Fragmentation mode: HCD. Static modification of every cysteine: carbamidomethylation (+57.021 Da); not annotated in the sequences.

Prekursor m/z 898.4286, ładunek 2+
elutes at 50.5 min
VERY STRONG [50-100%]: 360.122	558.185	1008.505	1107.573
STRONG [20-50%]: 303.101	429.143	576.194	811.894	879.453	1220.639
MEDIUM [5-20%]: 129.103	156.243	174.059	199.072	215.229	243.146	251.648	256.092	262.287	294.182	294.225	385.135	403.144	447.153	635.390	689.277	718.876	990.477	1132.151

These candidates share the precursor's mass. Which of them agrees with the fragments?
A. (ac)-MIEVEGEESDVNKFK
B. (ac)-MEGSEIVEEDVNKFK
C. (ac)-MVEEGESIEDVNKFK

Select B ((ac)-MEGSEIVEEDVNKFK).

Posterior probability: 0.99
Assignments: y1-H2O+ (129.103), b1+ (174.059), int NK (243.146), y2+ (294.182), b2+ (303.101), b3+ (360.122), int EGSE (403.144), b4-H2O+ (429.143), b4+ (447.153), b5-H2O+ (558.185), b5+ (576.194), y5+ (635.390), b6+ (689.277), y12++ (718.876), y14++ (811.894), y7+ (879.453), y8-H2O+ (990.477), y8+ (1008.505), y9+ (1107.573), y10+ (1220.639)